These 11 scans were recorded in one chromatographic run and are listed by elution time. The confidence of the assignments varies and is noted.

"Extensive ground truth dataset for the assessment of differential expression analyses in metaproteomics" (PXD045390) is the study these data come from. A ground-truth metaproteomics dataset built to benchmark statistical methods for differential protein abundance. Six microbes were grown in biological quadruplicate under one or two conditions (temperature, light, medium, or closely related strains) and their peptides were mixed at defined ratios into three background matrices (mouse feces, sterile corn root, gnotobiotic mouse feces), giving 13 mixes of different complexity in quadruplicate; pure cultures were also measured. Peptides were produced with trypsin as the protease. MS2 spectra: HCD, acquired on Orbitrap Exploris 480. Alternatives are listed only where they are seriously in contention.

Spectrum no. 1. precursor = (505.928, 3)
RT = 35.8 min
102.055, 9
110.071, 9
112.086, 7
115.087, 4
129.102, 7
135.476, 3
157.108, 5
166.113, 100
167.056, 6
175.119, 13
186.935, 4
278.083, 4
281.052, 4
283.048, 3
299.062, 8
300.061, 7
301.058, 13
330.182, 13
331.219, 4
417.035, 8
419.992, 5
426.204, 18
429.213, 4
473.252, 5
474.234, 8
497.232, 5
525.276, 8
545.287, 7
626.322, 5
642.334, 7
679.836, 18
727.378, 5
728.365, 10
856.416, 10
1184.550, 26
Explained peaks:
175.119  y1
331.219  y2
166.113  y2^2+
330.182  y5^2+
545.287  y9^2+
679.836  y12^2+
426.204  b4
525.276  b5
626.322  b6
727.378  b7
856.416  b8
1184.550  b11
157.108  y1-18
642.334  y5-17
102.055  E immonium
112.086  R-17 immonium
Proposed peptide: RGPDVTTENVDRR at M+1 - 99%
Mods: none | Bond coverage: 8 of 12

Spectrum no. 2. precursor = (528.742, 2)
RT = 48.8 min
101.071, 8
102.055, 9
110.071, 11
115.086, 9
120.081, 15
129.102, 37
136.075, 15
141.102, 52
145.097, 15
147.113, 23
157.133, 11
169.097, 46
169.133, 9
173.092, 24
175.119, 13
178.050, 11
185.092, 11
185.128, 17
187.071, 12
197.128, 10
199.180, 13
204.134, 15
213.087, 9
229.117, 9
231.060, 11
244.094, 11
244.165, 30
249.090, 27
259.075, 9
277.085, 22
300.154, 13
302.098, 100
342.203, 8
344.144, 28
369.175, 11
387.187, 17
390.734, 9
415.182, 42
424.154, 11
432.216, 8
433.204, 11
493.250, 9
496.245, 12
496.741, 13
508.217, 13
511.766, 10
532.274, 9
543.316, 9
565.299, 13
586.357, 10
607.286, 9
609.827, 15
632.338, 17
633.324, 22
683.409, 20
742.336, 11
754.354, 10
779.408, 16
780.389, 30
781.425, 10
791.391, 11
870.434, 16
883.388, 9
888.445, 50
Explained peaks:
147.113  y1
204.134  y2
433.204  y4
532.274  y5
633.324  y6
780.389  y7
277.085  b2
424.154  b3
129.102  y1-18
213.087  b2-64
259.075  b2-18
249.090  a2
496.741  p-64^2+
102.055  E immonium
120.081  F immonium
Proposed peptide: M(ox)EFTVNN(deam)GK - 80%; else M(ox)EFTVN(deam)NGK - 5%

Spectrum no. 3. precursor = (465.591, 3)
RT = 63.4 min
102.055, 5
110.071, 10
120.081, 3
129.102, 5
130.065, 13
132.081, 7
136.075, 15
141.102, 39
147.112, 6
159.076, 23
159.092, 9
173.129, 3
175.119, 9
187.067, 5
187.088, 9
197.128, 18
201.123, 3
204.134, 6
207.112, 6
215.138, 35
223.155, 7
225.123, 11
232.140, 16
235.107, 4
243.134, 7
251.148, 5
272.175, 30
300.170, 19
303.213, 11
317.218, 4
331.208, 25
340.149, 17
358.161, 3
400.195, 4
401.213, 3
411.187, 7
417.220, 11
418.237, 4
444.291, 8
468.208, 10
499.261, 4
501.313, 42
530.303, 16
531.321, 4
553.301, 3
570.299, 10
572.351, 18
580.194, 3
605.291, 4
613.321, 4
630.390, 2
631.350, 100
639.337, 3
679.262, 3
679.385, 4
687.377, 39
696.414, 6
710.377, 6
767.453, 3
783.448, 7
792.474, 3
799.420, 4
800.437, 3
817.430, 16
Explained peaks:
147.112  y1
639.337  y5
710.377  y6
400.195  b4
499.261  b5
570.299  b6
129.102  y1-18
102.055  E immonium
136.075  Y immonium
Proposed peptide: ARGDVALAEYSLK at M+2 - 70%

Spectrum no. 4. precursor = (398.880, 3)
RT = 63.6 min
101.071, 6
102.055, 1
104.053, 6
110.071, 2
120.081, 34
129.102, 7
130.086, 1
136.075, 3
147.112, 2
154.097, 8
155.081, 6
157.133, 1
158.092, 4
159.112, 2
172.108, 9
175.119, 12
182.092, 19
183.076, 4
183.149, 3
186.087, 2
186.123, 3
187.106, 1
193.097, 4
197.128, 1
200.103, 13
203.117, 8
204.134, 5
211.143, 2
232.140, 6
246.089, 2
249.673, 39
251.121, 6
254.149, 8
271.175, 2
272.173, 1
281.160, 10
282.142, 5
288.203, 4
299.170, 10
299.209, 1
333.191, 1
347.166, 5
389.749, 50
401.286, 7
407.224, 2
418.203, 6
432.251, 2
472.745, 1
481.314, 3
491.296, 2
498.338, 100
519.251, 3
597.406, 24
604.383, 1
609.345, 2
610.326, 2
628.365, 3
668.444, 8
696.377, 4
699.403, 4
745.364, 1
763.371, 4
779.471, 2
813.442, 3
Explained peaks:
175.119  y1
232.140  y2
347.166  y3
418.203  y4
519.251  y5
763.371  y7
158.092  y1-17
251.121  y5-18^2+
745.364  y7-18
129.102  a2
120.081  F immonium
Proposed peptide: VGKFPFTAN(deam)GR - 85%
Mods: deamidation on N9 | Bond coverage: 6 of 10

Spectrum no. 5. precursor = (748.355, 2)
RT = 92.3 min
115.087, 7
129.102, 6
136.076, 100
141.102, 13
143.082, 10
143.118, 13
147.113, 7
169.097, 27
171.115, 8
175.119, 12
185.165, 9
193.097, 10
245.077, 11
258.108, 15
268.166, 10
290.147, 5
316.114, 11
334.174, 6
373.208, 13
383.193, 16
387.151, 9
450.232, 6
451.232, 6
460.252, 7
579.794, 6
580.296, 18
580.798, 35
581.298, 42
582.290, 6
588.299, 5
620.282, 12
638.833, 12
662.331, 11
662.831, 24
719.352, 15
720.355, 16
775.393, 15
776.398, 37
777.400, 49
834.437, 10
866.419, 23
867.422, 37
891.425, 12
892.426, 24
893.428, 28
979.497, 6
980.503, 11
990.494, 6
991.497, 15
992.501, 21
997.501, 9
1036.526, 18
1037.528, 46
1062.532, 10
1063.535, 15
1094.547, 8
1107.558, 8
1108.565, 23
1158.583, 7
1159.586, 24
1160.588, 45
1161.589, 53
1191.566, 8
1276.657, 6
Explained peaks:
175.119  y1
290.147  y2
460.252  y4
620.282  y5
719.352  y6
866.419  y7
979.497  y8
1036.526  y9
1107.558  y10
143.082  b2
258.108  b3
387.151  b4
115.087  a2
720.355  y6 M+1
867.422  y7 M+1
980.503  y8 M+1
1037.528  y9 M+1
1108.565  y10 M+1
Proposed peptide: AADEAGLFVC(cam)GIDR at M+2 - 90%
Mods: carbamidomethylation on C10 | Bond coverage: 11 of 13

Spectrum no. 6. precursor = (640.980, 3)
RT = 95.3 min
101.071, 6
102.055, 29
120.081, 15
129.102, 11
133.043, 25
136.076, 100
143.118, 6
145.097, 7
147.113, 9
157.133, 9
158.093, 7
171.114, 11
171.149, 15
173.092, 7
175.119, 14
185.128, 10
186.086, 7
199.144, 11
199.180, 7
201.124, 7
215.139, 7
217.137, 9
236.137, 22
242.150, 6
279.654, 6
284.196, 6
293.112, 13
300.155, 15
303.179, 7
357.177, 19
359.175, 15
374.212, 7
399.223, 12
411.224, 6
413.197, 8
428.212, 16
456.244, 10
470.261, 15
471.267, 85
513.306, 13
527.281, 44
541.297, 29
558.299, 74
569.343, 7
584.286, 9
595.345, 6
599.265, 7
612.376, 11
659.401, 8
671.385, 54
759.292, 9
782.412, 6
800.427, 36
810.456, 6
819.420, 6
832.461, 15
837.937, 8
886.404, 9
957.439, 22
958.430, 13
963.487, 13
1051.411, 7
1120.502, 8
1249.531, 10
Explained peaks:
175.119  y1
303.179  y3
374.212  y4
471.267  y5
236.137  y5^2+
558.299  y6
279.654  y6^2+
671.385  y7
800.427  y8
963.487  y9
199.144  b2
359.175  b3
886.404  b8
957.439  b9
1120.502  b10
1249.531  b11
158.093  y1-17
782.412  y8-18
171.149  a2
201.124  SL internal
293.112  YE internal
599.265  PSLDDA internal
102.055  E immonium
133.043  C(cam) immonium
136.076  Y immonium
Proposed peptide: VVC(cam)PSLDDAYELSPAGAR at M+1 - 99%
Mods: carbamidomethylation on C3 | Bond coverage: 11 of 17

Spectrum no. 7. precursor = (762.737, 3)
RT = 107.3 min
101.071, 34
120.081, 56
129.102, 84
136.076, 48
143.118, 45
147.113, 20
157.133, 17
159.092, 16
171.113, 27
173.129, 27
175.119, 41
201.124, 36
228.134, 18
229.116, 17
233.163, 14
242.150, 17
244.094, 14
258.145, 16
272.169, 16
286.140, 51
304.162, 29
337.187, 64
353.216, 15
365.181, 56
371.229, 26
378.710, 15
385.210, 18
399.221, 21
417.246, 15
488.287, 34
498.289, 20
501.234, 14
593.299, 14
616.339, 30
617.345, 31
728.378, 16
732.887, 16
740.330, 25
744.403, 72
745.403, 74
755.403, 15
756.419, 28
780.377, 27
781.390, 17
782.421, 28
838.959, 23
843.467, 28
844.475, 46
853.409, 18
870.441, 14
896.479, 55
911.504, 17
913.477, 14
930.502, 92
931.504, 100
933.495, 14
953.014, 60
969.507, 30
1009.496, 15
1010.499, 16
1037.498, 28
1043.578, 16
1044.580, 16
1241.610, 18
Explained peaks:
175.119  y1
304.162  y2
417.246  y3
488.287  y4
616.339  y5
744.403  y6
843.467  y7
930.502  y8
1043.578  y9
229.116  b2
286.140  b3
399.221  b4
498.289  b5
913.477  y8-17
201.124  a2
258.145  a3
371.229  a4
385.210  DGLV internal
101.071  Q immonium
617.345  y5 M+1
745.403  y6 M+1
844.475  y7 M+1
931.504  y8 M+1
1044.580  y9 M+1
Proposed peptide: LDGLVQSGLDQNLSVQQAIER at M+3 - 75%; else LDGLVQSGLDQN(deam)LSVQQAIER at M+2 - 15%; else LDGLVQSGLDQ(deam)NLSVQQAIER at M+2 - 5%; else LDGLVQ(deam)SGLDQNLSVQQAIER at M+2 - 5%

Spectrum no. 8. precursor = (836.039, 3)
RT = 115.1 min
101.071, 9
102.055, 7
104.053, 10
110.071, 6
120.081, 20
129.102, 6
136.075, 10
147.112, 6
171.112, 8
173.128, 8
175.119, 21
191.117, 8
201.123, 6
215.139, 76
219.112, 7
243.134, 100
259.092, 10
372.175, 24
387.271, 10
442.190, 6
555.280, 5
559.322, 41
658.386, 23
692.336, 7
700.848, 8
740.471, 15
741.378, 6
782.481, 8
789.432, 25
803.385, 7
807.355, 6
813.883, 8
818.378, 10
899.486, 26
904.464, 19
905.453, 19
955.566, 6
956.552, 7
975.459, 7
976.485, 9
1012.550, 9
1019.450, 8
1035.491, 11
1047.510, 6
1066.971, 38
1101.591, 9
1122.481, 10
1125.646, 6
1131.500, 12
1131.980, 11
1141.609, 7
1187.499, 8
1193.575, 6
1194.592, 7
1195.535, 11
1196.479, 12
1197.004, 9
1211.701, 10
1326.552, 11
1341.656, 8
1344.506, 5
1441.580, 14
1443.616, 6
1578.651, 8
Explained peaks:
175.119  y1
387.271  y3
559.322  y5
658.386  y6
789.432  y7
904.464  y8
1035.491  y9
1195.535  y10
1326.552  y11
1441.580  y12
1578.651  y13
1066.971  y18^2+
1131.500  y19^2+
243.134  b2
372.175  b3
1122.481  y19-18^2+
1187.499  y20-17^2+
215.139  a2
259.092  EE internal
442.190  EPSQ internal
555.280  PSQEL internal
692.336  PSQELH internal
101.071  Q immonium
102.055  E immonium
104.053  M immonium
110.071  H immonium
Proposed peptide: IEEPSQELHDMC(cam)MDMVGDIVR at M+2 - 99%
Mods: carbamidomethylation on C12 | Bond coverage: 13 of 20

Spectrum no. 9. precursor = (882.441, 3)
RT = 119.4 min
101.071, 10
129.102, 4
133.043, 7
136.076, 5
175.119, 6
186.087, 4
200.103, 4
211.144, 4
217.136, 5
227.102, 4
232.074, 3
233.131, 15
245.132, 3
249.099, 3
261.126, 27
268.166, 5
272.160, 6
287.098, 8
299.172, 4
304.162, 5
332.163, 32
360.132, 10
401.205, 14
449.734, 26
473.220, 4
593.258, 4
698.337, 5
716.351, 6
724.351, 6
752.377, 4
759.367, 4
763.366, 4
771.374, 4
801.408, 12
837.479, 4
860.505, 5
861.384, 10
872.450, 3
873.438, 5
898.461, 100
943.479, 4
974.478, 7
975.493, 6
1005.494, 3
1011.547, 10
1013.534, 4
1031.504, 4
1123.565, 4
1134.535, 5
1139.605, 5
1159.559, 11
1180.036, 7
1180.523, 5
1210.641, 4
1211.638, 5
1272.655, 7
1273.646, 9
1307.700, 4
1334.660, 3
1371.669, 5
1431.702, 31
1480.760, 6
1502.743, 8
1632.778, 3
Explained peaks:
175.119  y1
304.162  y2
801.408  y7
898.461  y8
449.734  y8^2+
1011.547  y9
1139.605  y10
1210.641  y11
272.160  b3
401.205  b4
698.337  b7
974.478  b9
1031.504  b10
1159.559  b11
1272.655  b12
186.087  GQ internal
200.103  AQ internal
211.144  LP internal
227.102  EP internal
232.074  C(cam)A internal
299.172  LGQ internal
360.132  C(cam)AQ internal
473.220  QIC(cam)A internal
101.071  Q immonium
133.043  C(cam) immonium
136.076  Y immonium
1211.638  y11 M+1
Proposed peptide: TGIEPEAYLGQIC(cam)AQLPPSALEER at M+3 - 80%; else TGIEPEAYLGQIC(cam)AQ(deam)LPPSALEER at M+2 - 15%

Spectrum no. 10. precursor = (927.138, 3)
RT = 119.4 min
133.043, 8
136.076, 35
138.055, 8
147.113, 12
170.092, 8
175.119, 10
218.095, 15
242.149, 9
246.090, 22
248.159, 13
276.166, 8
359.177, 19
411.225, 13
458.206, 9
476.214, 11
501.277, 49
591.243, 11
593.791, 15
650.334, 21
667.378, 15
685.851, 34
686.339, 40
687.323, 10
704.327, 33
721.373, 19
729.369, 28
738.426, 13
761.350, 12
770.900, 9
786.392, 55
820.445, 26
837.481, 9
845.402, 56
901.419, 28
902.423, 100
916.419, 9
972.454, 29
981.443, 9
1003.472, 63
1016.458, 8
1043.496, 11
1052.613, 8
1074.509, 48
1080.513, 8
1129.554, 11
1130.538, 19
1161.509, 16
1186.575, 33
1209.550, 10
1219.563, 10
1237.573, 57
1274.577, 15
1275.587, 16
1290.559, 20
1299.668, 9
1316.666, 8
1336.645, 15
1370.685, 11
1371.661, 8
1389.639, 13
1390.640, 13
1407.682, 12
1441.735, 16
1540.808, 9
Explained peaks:
147.113  y1
248.159  y2
411.225  y3
845.402  y7
902.423  y8
1003.472  y9
1074.509  y10
1237.573  y11
1336.645  y12
1407.682  y13
476.214  b5
591.243  b6
704.327  b7
761.350  b8
1129.554  b12
1186.575  b13
1299.668  b14
1370.685  b15
1441.735  b16
1540.808  b17
1219.563  y11-18
1390.640  y13-17
458.206  b5-18
242.149  GLA internal
136.076  Y immonium
Proposed peptide: AM(ox)GTVDIGPGTLGLAAVYATGPSSYYTK at M+2 - 90%
Mods: oxidation on M2 | Bond coverage: 17 of 27

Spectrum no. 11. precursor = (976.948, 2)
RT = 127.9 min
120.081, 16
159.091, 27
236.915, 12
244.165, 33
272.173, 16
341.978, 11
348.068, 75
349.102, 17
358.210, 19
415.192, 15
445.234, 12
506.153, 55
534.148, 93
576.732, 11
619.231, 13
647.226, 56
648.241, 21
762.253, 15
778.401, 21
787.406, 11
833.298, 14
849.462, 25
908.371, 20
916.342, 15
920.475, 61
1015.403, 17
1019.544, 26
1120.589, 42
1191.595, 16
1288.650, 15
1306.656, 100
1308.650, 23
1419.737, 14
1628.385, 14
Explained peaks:
244.165  y2
358.210  y3
445.234  y4
778.401  y7
849.462  y8
920.475  y9
1019.544  y10
1120.589  y11
1306.656  y13
1419.737  y14
348.068  b3
534.148  b4
647.226  b5
762.253  b6
833.298  b7
1288.650  y13-18
916.342  b8-18
1015.403  b9-18
619.231  a5
415.192  WID internal
120.081  F immonium
159.091  W immonium
Proposed peptide: C(pyrocam)GM(ox)WIDATVAASFVSNPK - 75%